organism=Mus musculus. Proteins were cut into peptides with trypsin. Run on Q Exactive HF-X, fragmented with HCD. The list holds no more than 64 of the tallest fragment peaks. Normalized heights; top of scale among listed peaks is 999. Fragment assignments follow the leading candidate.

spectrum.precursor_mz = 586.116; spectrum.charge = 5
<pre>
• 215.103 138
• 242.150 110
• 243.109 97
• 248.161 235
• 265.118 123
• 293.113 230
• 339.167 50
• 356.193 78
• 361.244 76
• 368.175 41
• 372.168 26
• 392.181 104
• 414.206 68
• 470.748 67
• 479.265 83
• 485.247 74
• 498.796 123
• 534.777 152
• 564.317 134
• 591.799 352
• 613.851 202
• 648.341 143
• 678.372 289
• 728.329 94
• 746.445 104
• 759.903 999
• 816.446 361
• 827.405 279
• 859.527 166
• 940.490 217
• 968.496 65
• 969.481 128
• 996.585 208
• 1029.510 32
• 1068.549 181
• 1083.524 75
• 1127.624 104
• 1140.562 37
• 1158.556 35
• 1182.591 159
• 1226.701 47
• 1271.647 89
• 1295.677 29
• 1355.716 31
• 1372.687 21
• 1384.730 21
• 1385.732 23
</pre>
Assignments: {"b2": 215.103, "internal-LQ": 242.150, "internal-QN": 243.109, "y2": 248.161, "internal-YE-CO": 265.118, "internal-YE": 293.113, "internal-LQN": 356.193, "y3": 361.244, "internal-VMH": 368.175, "internal-AYH": 372.168, "internal-YEV": 392.181, "b7++": 414.206, "b8++": 470.748, "y8++": 498.796, "b9++": 534.777, "y9++": 564.317, "b10++": 591.799, "y10++": 613.851, "b11++": 648.341, "y11++": 678.372, "y6": 746.445, "y12++": 759.903, "y13++": 816.446, "b7": 827.405, "y7": 859.527, "b8": 940.490, "y8": 996.585, "b9": 1068.549, "y9": 1127.624, "b10": 1182.591, "y10": 1226.701, "b11": 1295.677}
Peptide: VDAYHLQLQNLLYEVMHLQKEITK (99%)
Mods: none | Chemical formula: C133H212N34O38S | Monoisotopic mass: 2925.5422 Da | Matched intensity: 87% | Bonds covered: 15 of 23 | Residues the ladder does not order: V1-D2, A3-Q7, Q19-E21, T23-K24